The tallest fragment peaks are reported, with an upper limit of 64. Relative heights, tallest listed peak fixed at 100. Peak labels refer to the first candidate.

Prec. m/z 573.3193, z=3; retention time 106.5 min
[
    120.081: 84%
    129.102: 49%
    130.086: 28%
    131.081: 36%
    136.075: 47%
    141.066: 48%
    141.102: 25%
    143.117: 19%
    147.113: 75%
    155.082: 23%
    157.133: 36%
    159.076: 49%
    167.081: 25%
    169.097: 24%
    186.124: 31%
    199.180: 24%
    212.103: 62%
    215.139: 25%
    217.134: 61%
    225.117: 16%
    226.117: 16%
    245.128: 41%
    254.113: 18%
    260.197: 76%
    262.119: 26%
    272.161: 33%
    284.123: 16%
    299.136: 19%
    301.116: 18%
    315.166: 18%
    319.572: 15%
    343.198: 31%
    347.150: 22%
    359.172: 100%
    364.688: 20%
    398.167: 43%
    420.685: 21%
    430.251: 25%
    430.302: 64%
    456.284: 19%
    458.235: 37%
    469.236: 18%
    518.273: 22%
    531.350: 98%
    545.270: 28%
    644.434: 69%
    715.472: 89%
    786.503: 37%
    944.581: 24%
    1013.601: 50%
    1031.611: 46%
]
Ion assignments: {"147.113": "y1 +K", "260.197": "y2 +L", "430.302": "y4 +GI", "531.350": "y5 +T", "644.434": "y6 +L", "715.472": "y7 +A", "786.503": "y8 +A", "944.581": "y10 +GT", "1031.611": "y11 +S", "159.076": "b2 +AS", "129.102": "y1-H2O", "130.086": "y1-NH3", "1013.601": "y11-H2O", "141.066": "b2-H2O", "212.103": "b3-H2O", "131.081": "a2", "141.102": "internal-AP-CO", "169.097": "internal-AP", "215.139": "internal-LT", "217.134": "internal-PF-CO", "245.128": "internal-PF", "262.119": "internal-FN", "272.161": "internal-LTG", "343.198": "internal-ALTG", "359.172": "internal-PFN", "545.270": "internal-PFNVS", "120.081": "imm(F)"}
Leading candidate: ASAPFNVSGTAALTGILK
How sure: 0.99
Mods: none | Calculated mass: 1716.9410 Da | Bonds covered: 10 of 17 | Observed mass: 1716.936 Da | Order taken from the database: A1-S2, A3-V7, G9-T10, G15-I16

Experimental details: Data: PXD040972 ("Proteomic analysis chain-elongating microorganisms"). Experimental condition: organism: Clostridium kluyveri-dominated enrichment culture; material: cell pellet; medium: mineral medium. Proteolysis: trypsin. The measurements used Q Exactive as the mass spectrometer and HCD for fragmentation.